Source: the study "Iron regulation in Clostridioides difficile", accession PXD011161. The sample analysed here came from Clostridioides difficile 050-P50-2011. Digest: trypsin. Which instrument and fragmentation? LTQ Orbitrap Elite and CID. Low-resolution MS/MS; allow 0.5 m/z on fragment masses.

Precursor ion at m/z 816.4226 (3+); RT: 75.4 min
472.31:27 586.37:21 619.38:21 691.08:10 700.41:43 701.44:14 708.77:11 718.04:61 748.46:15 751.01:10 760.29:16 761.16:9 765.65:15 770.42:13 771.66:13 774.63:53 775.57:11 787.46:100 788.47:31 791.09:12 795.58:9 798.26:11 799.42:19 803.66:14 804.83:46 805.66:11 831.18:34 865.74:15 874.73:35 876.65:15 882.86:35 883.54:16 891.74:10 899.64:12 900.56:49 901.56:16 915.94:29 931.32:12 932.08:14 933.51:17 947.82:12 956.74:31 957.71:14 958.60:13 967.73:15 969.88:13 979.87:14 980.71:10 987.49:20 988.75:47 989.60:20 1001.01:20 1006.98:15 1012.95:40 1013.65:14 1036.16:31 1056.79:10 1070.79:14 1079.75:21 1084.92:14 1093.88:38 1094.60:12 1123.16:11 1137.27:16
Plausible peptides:
1) DGYSIIEQGKVDEILSNNPLSR, probability 0.99
Mods: none
Chemical formula: C105H171N29O38
Calculated mass: 2446.2340 Da
Error: +4.9 ppm
Matched intensity: 52%
Bond coverage: 12 of 21
Protein match: Chromosome partition protein Smc (smc, A0AB74R098)
Taxon: Clostridioides difficile
Observed mass: 2446.246 Da
Fragment assignments: {"472.31": "y4", "586.37": "y5", "700.41": "y6", "701.44": "y6 iso1", "718.04": "b13 2+", "770.42": "y7-NH3", "771.66": "y14 2+", "774.63": "b14 2+", "787.46": "y7", "788.47": "y7 iso1", "831.18": "b15 2+", "874.73": "b16 2+", "883.54": "y8-NH3", "900.56": "y8", "901.56": "y8 iso1", "956.74": "y17 2+", "988.75": "b18 2+", "1012.95": "y18 2+", "1013.65": "y9", "1056.79": "y19 2+", "1093.88": "b20 2+", "1137.27": "b21 2+"}